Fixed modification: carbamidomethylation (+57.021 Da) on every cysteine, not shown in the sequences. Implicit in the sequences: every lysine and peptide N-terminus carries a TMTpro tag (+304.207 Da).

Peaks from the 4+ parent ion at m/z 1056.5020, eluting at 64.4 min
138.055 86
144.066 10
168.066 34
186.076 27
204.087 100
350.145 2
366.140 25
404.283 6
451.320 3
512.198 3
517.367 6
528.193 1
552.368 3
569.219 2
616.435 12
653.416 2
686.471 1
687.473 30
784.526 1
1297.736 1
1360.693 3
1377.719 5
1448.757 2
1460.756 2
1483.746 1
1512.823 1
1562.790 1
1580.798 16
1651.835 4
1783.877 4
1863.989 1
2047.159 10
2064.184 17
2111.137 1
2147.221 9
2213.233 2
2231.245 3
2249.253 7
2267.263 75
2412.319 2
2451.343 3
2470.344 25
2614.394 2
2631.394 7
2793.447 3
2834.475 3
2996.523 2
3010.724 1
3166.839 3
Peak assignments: y1 +K (451.320), y2 +T (552.368), y3 +T (653.416), y10 (1377.719), y11 +A (1448.757), b1 +V (404.283), b2 +L (517.367), b3 +V (616.435), b4 +A (687.473), b5 +P (784.526), b10 (1297.736), b12 +NT (1512.823), y10-NH3 (1360.693), oxonium HexNAc fragment (138.055), oxonium HexNAc fragment (144.066), oxonium HexNAc-2H2O (168.066), oxonium HexNAc-H2O (186.076), oxonium HexNAc (204.087), oxonium HexHexNAc (366.140), oxonium HexHexNAcFuc (512.198), oxonium Hex2HexNAc (528.193), Y0 (2064.184), Y1 (2267.263), Y2 (2470.344)
Candidate: VLVAPPSEEANTTK plus an N-glycan near 2159 Da; its composition is open
Conf.: 0.90
Competing matches: -

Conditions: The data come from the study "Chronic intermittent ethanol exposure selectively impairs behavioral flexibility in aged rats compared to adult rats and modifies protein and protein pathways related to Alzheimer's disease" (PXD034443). Taxon: Rattus norvegicus. Experimental condition: material: hippocampus; time: young adult (8 weeks old at start); tmt mix: ethanol gavage and water gavage rats; fraction: 2. The digesting enzyme was trypsin. Measurements were performed with Q Exactive HF as the instrument.